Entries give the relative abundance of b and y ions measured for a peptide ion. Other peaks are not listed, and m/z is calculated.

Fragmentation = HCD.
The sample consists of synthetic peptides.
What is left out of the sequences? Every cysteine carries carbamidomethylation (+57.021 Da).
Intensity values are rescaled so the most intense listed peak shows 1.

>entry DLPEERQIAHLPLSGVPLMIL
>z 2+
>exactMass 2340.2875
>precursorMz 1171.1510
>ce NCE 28
Product m/z	I(rel)	ion
376.2264	0.04	y3
586.3633	0.93	y5
651.8437	0.07	b11^2+
756.9121	0.04	b13^2+
800.4281	0.04	b14^2+
828.9388	0.19	b15^2+
878.4730	1.00	b16^2+
926.9995	0.07	b17^2+
944.0479	0.04	y17^2+
981.5000	0.11	b8
983.5414	0.37	b18^2+
1039.6221	0.56	y10
1049.0616	0.67	b19^2+
1052.5371	0.11	b9
1057.0956	0.19	y19^2+
1105.6038	0.78	b20^2+
1113.6376	0.30	y20^2+
1152.7061	0.07	y11
1189.5961	0.15	b10
1289.7650	0.04	y12
1302.6801	0.41	b11

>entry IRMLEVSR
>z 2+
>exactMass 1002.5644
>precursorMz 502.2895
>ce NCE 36
Product m/z	I(rel)	ion
175.1190	0.61	y1
262.1510	0.08	y2
270.1924	0.19	b2
322.1834	0.03	b5^2+
361.2194	0.34	y3
401.2329	0.06	b3
445.7475	0.18	y7^2+
490.2620	0.24	y4
514.3170	0.13	b4
603.3461	0.38	y5
643.3596	0.81	b5
734.3865	1.00	y6
742.4280	0.24	b6
829.4600	0.15	b7

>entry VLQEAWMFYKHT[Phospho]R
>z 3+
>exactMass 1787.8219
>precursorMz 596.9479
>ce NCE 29
Product m/z	I(rel)	ion
175.1190	0.39	y1
213.1598	1.00	b2
341.2183	0.20	b3
531.7332	0.19	y7^2+
660.2914	0.44	y9^2+
724.8127	0.41	y10^2+
784.3502	0.23	y5
788.8420	0.55	y11^2+
845.3840	0.60	y12^2+
931.4186	0.38	y6
1062.4591	0.30	y7

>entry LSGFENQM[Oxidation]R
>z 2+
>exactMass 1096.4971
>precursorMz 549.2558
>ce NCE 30
Product m/z	I(rel)	ion
175.1190	0.13	y1
201.1234	0.46	b2
258.1448	0.10	b3
322.1544	0.13	y2
347.1529	0.04	y5^2+
405.2133	0.01	b4
420.6871	0.19	y6^2+
449.1978	0.11	y7^2+
450.2129	0.16	y3
492.7138	0.23	y8^2+
534.2559	0.01	b5
564.2559	0.60	y4
693.2985	0.76	y5
776.3574	0.12	b7
840.3669	0.23	y6
897.3883	1.00	y7
984.4203	0.77	y8

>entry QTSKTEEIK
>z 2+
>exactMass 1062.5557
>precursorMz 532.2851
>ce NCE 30
Product m/z	I(rel)	ion
147.1128	1.00	y1
230.1135	0.06	b2
260.1969	0.70	y2
389.2395	0.05	y3
417.7320	0.05	y7^2+
468.2558	0.06	y8^2+
518.2820	0.13	y4
619.3297	0.40	y5
675.3308	0.04	b6
747.4247	0.07	y6
804.3734	0.15	b7
834.4567	0.44	y7
935.5044	0.14	y8